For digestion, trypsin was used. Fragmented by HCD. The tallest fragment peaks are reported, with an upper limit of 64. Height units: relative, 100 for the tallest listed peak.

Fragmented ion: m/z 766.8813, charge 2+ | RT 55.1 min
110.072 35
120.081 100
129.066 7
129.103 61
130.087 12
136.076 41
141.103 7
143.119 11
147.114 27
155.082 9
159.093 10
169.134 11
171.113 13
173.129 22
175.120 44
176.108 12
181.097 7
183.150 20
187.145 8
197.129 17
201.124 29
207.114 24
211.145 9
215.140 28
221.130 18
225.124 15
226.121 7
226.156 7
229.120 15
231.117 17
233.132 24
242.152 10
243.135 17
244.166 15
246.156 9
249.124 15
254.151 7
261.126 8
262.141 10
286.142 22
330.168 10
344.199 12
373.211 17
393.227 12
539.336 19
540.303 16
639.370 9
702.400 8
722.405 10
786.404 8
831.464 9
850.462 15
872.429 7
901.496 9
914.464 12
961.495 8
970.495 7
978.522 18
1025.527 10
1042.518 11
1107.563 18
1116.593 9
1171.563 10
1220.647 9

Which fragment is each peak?
| m/z | ion |
|---|---|
| 175.12 | y1 |
| 246.16 | y2 |
| 393.23 | y3 |
| 540.30 | y4 |
| 639.37 | y5 |
| 786.40 | y6 |
| 914.46 | y7 |
| 1042.52 | y8 |
| 1171.56 | y9 |
| 249.12 | b2 |
| 722.41 | y6-CH4SO |
| 850.46 | y7-CH4SO |
| 978.52 | y8-CH4SO |
| 1107.56 | y9-CH4SO |
| 1220.65 | y10-CH4SO |
| 231.12 | b2-H2O |
| 344.20 | b3-H2O |
| 221.13 | a2 |
| 120.08 | imm. F |

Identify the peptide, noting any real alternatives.
FTLEQQM[Oxidation]VFFAR
Conf.: 0.99

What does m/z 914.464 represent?
You are looking at y7 at m/z 914.464, which corresponds to the last 7 residues (QMVFFAR), charge 1+.

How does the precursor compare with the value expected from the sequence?
Error -0.8 ppm vs. calculated m/z 766.8819.

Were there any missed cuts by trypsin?
There are none.